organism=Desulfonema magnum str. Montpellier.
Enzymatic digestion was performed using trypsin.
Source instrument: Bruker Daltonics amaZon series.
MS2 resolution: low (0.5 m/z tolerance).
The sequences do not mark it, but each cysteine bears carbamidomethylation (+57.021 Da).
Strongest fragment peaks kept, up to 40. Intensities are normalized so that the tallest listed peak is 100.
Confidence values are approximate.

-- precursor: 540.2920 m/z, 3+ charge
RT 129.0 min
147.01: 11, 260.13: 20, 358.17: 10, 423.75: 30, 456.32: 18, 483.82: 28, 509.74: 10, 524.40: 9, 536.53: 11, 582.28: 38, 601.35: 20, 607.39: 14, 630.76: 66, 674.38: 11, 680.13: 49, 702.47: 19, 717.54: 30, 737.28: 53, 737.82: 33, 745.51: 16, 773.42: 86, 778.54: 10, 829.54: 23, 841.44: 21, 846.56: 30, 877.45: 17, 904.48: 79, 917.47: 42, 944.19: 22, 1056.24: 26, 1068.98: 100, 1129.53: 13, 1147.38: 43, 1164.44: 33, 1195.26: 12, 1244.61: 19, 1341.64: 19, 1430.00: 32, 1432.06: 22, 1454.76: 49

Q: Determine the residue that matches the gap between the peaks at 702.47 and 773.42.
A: A gap of 70.95 fits alanine (A), residue mass 71.04.

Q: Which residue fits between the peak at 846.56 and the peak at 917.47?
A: They sit 70.91 apart, and that matches alanine (A) (residue mass 71.04).

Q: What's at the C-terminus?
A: Lysine (K).

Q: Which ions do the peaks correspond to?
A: 147.01 is y1 +K, 260.13 is y2 +L, 601.35 is y5 +EIV, 358.17 is y6++ +N, 846.56 is y7 +M, 423.75 is y7++, 917.47 is y8 +A, 582.28 is y10++ +DM, 456.32 is b4, 702.47 is b6 +DM, 773.42 is b7 +A, 904.48 is b8 +M, 509.74 is b9++ +N, 1147.38 is b10 +E, 630.76 is b11++ +I, 737.28 is b13++ +VL, 829.54 is y7-NH3, 1244.61 is y11-H2O, 1129.53 is b10-H2O, 1341.64 is b12-H2O, 1454.76 is b13-H2O, 674.38 is a6

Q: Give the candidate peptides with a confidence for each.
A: DKIVDMAMNEIVLK
Certainty: 0.99

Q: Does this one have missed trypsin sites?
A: 1 left uncut: after K2.

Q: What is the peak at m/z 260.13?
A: The identity of the m/z 260.13 peak is y2: the last 2 residues (LK), charge 1+.